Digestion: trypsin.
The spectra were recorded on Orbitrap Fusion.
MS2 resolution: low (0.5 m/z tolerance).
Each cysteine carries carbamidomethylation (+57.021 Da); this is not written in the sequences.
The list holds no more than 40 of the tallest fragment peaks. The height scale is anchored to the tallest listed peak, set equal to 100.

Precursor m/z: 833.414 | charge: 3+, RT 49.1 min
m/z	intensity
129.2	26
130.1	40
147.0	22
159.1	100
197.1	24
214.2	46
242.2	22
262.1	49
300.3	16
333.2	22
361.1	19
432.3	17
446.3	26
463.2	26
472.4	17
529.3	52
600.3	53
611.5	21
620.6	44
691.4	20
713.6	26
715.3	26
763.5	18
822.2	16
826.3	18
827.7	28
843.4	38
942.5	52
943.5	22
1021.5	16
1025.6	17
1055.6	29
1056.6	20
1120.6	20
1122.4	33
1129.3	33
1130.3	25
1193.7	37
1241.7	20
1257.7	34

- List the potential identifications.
  QLSIARDEESQWLVQDHSQTK
Match probability: 99%
Not ruled out: none close

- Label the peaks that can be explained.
  130.1 y1-NH3, 147.0 y1, 159.1 imm W, 214.2 a2, 242.2 b2, 446.3 y4-NH3, 463.2 y4, 529.3 y13(3+), 600.3 y5, 713.6 b12-H2O(2+), 715.3 y6, 826.3 y7-NH3, 827.7 p-H2O(3+), 843.4 y7, 942.5 y8, 943.5 y8 13C, 1025.6 b9-NH3, 1055.6 y9, 1056.6 y9 13C, 1129.3 y19(2+), 1241.7 y10, 1257.7 b11

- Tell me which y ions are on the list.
  y1, y4, y5, y6, y7, y8, y9, y10, y13 and y19.

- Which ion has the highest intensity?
  The identity of the m/z 159.1 peak is imm W: the immonium ion of tryptophan.

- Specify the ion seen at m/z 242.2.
  m/z 242.2 is assigned as b2, that is, the first 2 residues (QL), charge 1+.